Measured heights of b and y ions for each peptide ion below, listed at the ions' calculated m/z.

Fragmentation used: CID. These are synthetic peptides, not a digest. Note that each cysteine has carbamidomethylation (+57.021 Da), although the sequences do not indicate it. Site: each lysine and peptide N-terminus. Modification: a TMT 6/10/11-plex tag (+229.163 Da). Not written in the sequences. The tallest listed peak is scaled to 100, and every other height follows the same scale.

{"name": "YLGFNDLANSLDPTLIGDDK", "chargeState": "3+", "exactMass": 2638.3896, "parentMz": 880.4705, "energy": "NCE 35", "mz": [663.35,889.52,776.44,824.45,1315.73,376.28,850.97,544.31,758.91,1202.65,606.33,710.41,990.57,1087.62,1552.78,939.48,1123.60,491.30,506.32,1052.56,1067.55,1437.76,445.26,495.79,701.89,794.42,1237.64,1587.84], "rel": [100,45,41,41,41,34,28,24,21,21,17,17,17,17,17,10,10,7,7,7,7,7,3,3,3,3,3,3], "ann": ["y4","y6","y5","b5","y10","y1","y14^2","y8^2","y12^2","y9","y3","b4","y7","y8","b12","b6","b8","y2","b2","b7","y18^2","b11","y6^2","y7^2","y11^2","y13^2","b9","y13"]}

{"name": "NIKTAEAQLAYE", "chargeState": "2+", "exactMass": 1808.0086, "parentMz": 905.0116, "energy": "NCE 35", "mz": [749.95,714.43,657.89,831.48,558.34,593.86,1115.68,623.30,814.56,1186.72,823.38,986.64,1314.78,311.12,457.30,915.60], "rel": [100,65,56,34,10,8,4,3,3,3,2,2,2,1,1,1], "ann": ["b10^2","b9^2","b8^2","b11^2","b6^2","b7^2","b6","y5","b3","b7","y7","b5","b8","y2","b2","b4"]}

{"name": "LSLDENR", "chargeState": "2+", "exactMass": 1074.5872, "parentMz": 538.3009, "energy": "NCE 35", "mz": [658.40,418.20,787.44,289.16,733.35,901.48,343.25,430.29,175.12,543.37,646.32,323.66], "rel": [100,56,55,47,15,11,8,8,5,5,3,1], "ann": ["b4","y3","b5","y2","y6","b6","b1","b2","y1","b3","y5","y5^2"]}

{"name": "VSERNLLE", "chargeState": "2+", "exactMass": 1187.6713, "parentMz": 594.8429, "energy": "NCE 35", "mz": [545.31,521.32,387.21,464.77,408.23,860.45,928.54,351.21,644.37,773.42,261.14,329.24,416.27], "rel": [100,18,8,8,4,4,4,3,3,3,2,2,2], "ann": ["b3","b7^2","y6^2","b6^2","b5^2","y7","b6","b4^2","y5","y6","y2","b1","b2"]}

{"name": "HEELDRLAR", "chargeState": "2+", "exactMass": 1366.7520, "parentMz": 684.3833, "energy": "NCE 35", "mz": [630.37,853.43,515.34,597.33,625.31,359.24,1193.65,496.27,367.23,872.49,743.45,505.27,561.81,738.40,501.27,1001.54,1009.53,369.70,427.22,1122.61], "rel": [100,60,40,23,16,14,13,11,6,6,5,4,3,3,2,2,2,1,1,1], "ann": ["y5","b5","y4","b8^2","b3","y3","b8","b2","b1","y7","y6","b6^2","b7^2","b4","y8^2","y8","b6","b4^2","b5^2","b7"]}

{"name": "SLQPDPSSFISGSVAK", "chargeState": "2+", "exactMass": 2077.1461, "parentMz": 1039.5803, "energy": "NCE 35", "mz": [1308.74,770.42,558.34,1520.82,777.47,447.31,954.51,430.29,376.28,890.55,690.43,1301.69,317.20,1124.65,1631.85,633.41,1188.61,1702.88,546.38,760.91,867.48,1388.73,1532.78,1648.87,1761.96,1211.68,1423.76], "rel": [100,94,40,30,16,14,12,10,8,8,7,7,5,5,5,4,3,3,2,2,2,2,2,2,2,1,1], "ann": ["y11","b5","b3","y13","y6","y2","b7","b2","y1","y7","y5","b10","b1","y9","b14","y4","b9","b15","y3","y13^2","b6","b11","b13","y14","y15","y10","y12"]}

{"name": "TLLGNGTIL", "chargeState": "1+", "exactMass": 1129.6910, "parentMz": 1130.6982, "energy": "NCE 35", "mz": [999.60,886.52,557.39,728.45,785.47,444.30,614.41,331.22,800.49,687.40], "rel": [100,82,29,26,18,17,13,4,3,2], "ann": ["b8","b7","b3","b5","b6","b2","b4","b1","y8","y7"]}

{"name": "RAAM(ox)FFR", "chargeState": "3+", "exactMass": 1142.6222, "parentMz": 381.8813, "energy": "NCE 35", "mz": [469.26,485.26,322.19,457.31,175.12,411.73,338.19,344.17,616.29,193.64,235.13,308.65,229.16,264.68,528.35,758.37,386.27,687.33,675.38,822.45], "rel": [100,93,52,44,40,36,32,29,22,18,18,14,13,10,5,4,3,3,2,2], "ann": ["y3","b6^2","y2","b2","y1","b5^2","b4^2","y5^2","y4","b1^2","y3^2","y4^2","b2^2","b3^2","b3","y6","b1","y5","b4","b5"]}

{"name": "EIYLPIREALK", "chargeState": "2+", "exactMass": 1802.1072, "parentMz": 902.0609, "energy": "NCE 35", "mz": [722.96,1055.68,635.36,748.44,359.21,1331.82,376.28,472.30,1427.85,1444.91,1168.76,560.40,845.54,1314.76,489.36,657.88,689.44,714.43,1243.72,528.34,584.88,666.42,958.62,1114.68,622.37], "rel": [100,53,43,40,23,23,21,19,19,19,15,13,11,11,9,9,9,9,9,6,4,4,4,4,2], "ann": ["y10^2","y7","b3","b4","b1","y9","y1","b2","b10","y10","y8","y3","y5","b9","y2","b9^2","y4","b10^2","b8","y7^2","y8^2","y9^2","y6","b7","b8^2"]}

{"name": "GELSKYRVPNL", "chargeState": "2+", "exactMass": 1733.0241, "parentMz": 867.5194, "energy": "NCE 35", "mz": [801.97,646.89,659.91,696.42,1205.72,416.23,761.43,1318.80,973.61,529.32,598.37,1136.67,616.35,1118.69,724.43,744.95,1391.84,343.20,603.36,1292.77,568.84,1447.85,559.85,287.19,442.27,487.31], "rel": [100,52,26,21,17,16,16,16,10,9,9,8,7,7,6,6,6,5,5,5,4,4,3,2,2,2], "ann": ["b10^2","b7^2","y9^2","b8^2","y8","b2","y6","y9","b5","b3","y5","b6","b4","y7","y10^2","b9^2","b8","y3","y8^2","b7","b6^2","y10","y7^2","b1","y4","b5^2"]}

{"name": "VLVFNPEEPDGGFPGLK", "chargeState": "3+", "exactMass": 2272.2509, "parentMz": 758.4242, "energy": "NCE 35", "mz": [643.43,1157.64,802.50,558.82,1116.63,322.22,736.39,376.28,623.34,688.46,790.50,1028.60,541.39,546.38,489.36,847.52,1630.83,395.75,793.41,904.55,1483.76,329.24,442.32,1245.67], "rel": [100,56,41,39,17,14,11,9,8,8,6,6,5,5,4,4,4,3,2,2,2,1,1,1], "ann": ["y4","b8","b5","y9^2","y9","y4^2","y12^2","y1","y10^2","b4","y5","b7","b3","y3","y2","y6","b13","y5^2","y13^2","y7","b12","b1","b2","y10"]}

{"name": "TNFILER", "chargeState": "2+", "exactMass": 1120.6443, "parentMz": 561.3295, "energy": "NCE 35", "mz": [947.54,705.41,818.50,592.33,175.12,791.44,677.40,445.26,530.33,331.22,417.25,304.16,339.20], "rel": [100,97,73,65,38,28,26,16,14,11,11,5,1], "ann": ["b6","b4","b5","b3","y1","y6","y5","b2","y4","b1","y3","y2","y5^2"]}